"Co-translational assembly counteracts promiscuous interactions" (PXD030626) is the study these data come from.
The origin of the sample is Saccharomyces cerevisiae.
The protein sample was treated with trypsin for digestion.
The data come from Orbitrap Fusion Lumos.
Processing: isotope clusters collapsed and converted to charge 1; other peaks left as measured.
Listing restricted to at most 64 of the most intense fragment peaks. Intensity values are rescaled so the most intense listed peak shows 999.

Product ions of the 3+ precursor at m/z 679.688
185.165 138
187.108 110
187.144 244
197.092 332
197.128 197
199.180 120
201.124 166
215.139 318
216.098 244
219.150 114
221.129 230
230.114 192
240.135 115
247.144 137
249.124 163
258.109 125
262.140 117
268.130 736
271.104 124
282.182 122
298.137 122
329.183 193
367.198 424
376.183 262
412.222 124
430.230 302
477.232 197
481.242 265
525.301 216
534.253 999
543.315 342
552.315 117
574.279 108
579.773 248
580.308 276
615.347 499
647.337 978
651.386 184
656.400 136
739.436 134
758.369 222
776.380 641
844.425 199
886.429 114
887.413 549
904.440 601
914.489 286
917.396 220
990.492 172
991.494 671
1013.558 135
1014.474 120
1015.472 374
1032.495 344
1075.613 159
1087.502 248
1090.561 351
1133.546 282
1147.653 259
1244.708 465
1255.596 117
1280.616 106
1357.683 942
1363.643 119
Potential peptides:
* LTSQILTFTQQELGTNDK: near certain
Molecular formula: C88H145N23O32 | Cleavages seen: 14 of 17 | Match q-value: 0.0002 | Source protein: Uncharacterized membrane protein YHL071W (YHL017W, P38745) | Position in protein: 130-147 | Organism: Saccharomyces cerevisiae | Residues the ladder does not order: L1-T2, S3-Q4, D17-K18
Fragment assignments: y5 (534.253), y6 (647.337), y7 (776.380), y8 (904.440), y8-NH3 (887.413), y9-NH3 (1015.472), y9 (1032.495), b5 (543.315), b2 (215.139), b4 (430.230), y10 (1133.546), y3 (376.183), a2 (187.144), SQ internal (216.098), TF-CO internal (221.129), y7-H2O (758.369), b5-H2O (525.301), y4 (477.232), b2-H2O (197.128), SQI internal (329.183), y4-H2O^2 (230.114), TF internal (249.124), b6 (656.400), b7-H2O (739.436), QE internal (258.109), b4-H2O (412.222), y12-H2O (1363.643), y2 (262.140), y8-H2O (886.429), y11 (1280.616)